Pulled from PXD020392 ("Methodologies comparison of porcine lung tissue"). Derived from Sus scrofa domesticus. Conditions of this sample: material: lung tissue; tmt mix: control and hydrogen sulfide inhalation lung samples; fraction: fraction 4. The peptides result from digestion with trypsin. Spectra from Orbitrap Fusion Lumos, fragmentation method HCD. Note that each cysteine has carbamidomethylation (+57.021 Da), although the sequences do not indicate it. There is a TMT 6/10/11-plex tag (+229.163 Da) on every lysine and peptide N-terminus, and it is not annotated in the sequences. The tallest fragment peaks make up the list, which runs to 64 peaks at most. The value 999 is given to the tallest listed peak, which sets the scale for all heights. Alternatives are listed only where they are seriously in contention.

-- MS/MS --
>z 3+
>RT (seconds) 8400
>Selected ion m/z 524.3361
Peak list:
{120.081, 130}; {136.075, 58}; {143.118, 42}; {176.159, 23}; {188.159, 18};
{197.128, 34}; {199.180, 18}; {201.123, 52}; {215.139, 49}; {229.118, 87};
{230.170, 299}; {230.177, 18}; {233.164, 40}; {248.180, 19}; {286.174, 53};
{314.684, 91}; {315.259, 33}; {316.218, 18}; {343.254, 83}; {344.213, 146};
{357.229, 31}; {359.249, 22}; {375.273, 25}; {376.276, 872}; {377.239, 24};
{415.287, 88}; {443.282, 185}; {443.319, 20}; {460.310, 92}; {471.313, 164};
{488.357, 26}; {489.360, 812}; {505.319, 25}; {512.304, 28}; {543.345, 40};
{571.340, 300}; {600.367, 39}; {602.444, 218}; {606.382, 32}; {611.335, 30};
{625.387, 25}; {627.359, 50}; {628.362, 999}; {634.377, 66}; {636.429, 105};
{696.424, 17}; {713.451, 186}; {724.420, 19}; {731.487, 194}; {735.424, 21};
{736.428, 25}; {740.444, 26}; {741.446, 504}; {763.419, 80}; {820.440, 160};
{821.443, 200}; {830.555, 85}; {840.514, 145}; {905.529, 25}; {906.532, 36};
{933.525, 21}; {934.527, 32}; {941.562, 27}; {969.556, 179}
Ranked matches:
- NVQGIVEILK: 99%
Modifications: only the fixed ones | Formula: C66[13C]8H129N15[15N]2O19 | Calculated mass: 1569.9860 Da | Backbone bonds with an ion: 9 of 9 | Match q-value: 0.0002 | Neutral mass: 1569.986 Da
Assignments: y1+ = 376.276; y2+ = 489.360; y3+ = 602.444; y4+ = 731.487; y5+ = 830.555; b1+ = 344.213; b2+ = 443.282; b3+ = 571.340; b4+ = 628.362; b5+ = 741.446; b6+ = 840.514; b7+ = 969.556; y1-NH3+ = 359.249; b4-NH3+ = 611.335; b5-NH3+ = 724.420; a1+ = 316.218; a2+ = 415.287; a3+ = 543.345; a4+ = 600.367; a5+ = 713.451; a7+ = 941.562; int(VE-CO) = 201.123; int(VE) = 229.118; whole tag = 230.170